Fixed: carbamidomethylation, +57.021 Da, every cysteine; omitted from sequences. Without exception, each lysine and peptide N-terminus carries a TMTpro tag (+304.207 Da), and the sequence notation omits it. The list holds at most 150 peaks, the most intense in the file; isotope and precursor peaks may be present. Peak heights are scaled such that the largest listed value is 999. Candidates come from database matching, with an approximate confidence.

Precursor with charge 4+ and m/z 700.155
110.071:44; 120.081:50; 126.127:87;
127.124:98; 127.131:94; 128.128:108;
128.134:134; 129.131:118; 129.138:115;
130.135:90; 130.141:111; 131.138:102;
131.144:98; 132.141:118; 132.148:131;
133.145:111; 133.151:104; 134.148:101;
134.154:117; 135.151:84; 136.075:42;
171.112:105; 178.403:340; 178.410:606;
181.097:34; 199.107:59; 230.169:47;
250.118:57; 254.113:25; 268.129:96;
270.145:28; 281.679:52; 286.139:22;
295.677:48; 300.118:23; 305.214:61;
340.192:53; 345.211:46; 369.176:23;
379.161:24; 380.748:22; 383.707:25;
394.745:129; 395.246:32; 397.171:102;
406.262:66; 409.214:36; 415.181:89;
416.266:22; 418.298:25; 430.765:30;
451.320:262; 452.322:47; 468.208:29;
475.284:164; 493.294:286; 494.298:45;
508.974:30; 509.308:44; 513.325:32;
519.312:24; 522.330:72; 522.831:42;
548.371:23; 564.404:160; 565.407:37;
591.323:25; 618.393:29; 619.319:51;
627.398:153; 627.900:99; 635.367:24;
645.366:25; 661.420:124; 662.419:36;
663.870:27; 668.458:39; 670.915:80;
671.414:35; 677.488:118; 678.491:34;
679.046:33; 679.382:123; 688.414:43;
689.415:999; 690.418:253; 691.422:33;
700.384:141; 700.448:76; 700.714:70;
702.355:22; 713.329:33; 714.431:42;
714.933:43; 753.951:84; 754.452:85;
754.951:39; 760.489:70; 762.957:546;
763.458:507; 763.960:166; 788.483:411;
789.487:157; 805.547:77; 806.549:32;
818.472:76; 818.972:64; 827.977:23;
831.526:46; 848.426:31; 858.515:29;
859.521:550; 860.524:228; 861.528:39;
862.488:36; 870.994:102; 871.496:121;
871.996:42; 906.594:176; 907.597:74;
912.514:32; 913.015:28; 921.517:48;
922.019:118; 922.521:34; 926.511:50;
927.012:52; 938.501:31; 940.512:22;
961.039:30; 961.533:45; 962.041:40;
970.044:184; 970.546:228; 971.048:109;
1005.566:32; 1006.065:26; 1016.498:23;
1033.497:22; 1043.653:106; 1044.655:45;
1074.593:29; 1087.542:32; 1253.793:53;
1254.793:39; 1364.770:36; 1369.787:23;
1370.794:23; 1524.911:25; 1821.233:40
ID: TSPVVAPTSEPSSPLHTQLLK
Probability correct: 0.99
Modifications: only the fixed ones
Molecular formula: C113[13C]14H211N27[15N]4O38
Share of listed intensity explained: 77%
Bond coverage: 17 of 20
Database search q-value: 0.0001
Protein match: SLIT-ROBO Rho GTPase-activating protein 2 (SRGAP2, O75044)
Position in protein: 982-1002
Protein's organism: Homo sapiens
Order not shown by the fragments: P3-V4, S9-E10, P14-L15
Peaks accounted for: 110.071: imm H, 126.127: reporter ion, 127.124: reporter ion, 127.131: reporter ion, 128.128: reporter ion, 128.134: reporter ion, 129.131: reporter ion, 129.138: reporter ion, 130.135: reporter ion, 130.141: reporter ion, 131.138: reporter ion, 131.144: reporter ion, 132.141: reporter ion, 132.148: reporter ion, 133.145: reporter ion, 133.151: reporter ion, 134.148: reporter ion, 134.154: reporter ion, 135.151: reporter ion, 171.112: int VA, 181.097: int PT-18, 199.107: int PT, 268.129: int PTS-18, 270.145: int APT, 286.139: int PTS, 305.214: whole tag, 369.176: int PSSP, 406.262: b1, 415.181: int PTSE, 451.320: y1, 452.322: y1 13C, 475.284: b2-18, 493.294: b2, 494.298: b2 13C, 508.974: y11(3+), 509.308: y11(3+) 13C, 513.325: y6-18(2+), 522.330: y6(2+), 522.831: y6(2+) 13C, 564.404: y2, 565.407: y2 13C, 618.393: y8-18(2+), 619.319: int PSSPLH, 627.398: y8(2+), 627.900: y8(2+) 13C, 661.420: a4, 662.419: a4 13C, 670.915: y9(2+), 671.414: y9(2+) 13C, 677.488: y3, 678.491: y3 13C, 689.415: b4, 690.418: b4 13C, 691.422: b4 13C2, 714.431: y10(2+), 714.933: y10(2+) 13C, 753.951: y11-18(2+), 754.452: y11-18(2+) 13C, 754.951: y11-18(2+) 13C2, 760.489: a5, 762.957: y11(2+), 763.458: y11(2+) 13C, 763.960: y11(2+) 13C2, 788.483: b5, 789.487: b5 13C, 805.547: y4, 806.549: y4 13C, 818.472: y12-18(2+), 818.972: y12-18(2+) 13C, 831.526: a6, 859.521: b6, 860.524: b6 13C, 861.528: b6 13C2, 862.488: y13-17(2+), 870.994: y13(2+), 871.496: y13(2+) 13C, 871.996: y13(2+) 13C2, 906.594: y5, 907.597: y5 13C, 912.514: y14-18(2+), 913.015: y14-18(2+) 13C, 921.517: y14(2+), 961.039: y15-18(2+), 961.533: y15-17(2+), 962.041: y15-17(2+) 13C, 970.044: y15(2+), 970.546: y15(2+) 13C, 971.048: y15(2+) 13C2, 1005.566: y16(2+), 1006.065: y16(2+) 13C, 1043.653: y6, 1044.655: y6 13C, 1253.793: y8, 1254.793: y8 13C, 1524.911: y11

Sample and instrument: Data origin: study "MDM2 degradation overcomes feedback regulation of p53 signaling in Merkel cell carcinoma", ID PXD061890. Sample species: Homo sapiens. The proteins were cleaved with trypsin. MS instrument: Orbitrap Fusion Lumos | fragmentation: HCD.